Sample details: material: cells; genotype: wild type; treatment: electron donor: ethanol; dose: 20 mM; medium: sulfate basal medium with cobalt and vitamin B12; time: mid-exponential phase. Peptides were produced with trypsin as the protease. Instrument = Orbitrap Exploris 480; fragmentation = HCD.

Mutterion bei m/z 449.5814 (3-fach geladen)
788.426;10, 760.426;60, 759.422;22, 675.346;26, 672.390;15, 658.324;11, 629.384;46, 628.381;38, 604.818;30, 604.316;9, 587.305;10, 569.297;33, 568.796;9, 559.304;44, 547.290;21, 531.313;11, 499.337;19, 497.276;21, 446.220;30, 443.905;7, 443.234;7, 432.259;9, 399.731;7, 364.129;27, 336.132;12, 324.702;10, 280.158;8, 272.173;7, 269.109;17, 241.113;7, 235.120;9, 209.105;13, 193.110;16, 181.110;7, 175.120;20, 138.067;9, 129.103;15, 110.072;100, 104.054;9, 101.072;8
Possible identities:
1. RASMLLQDKER | 0.99
Mass error: +6.5 ppm; Source protein: Alpha-glucan phosphorylase (C3Y92_19675, A0A4P6HPV6); Residues: 512-522; Residues the ladder does not order: R1-M4, K9-E10
Matched peaks:
- y1 +R, 175.120
- y3 +KE, 432.259
- y4 +D, 547.290
- y5 +Q, 675.346
- y6 +L, 788.426
- b4, 446.220
- b5 +L, 559.304
- b5 2+, 280.158
- b6 +L, 672.390
- y5-NH3, 658.324
- y10-NH3 2+, 587.305
- a5, 531.313
- precursor-NH3 3+, 443.905
- Imm-Q, 101.072
- Imm-M, 104.054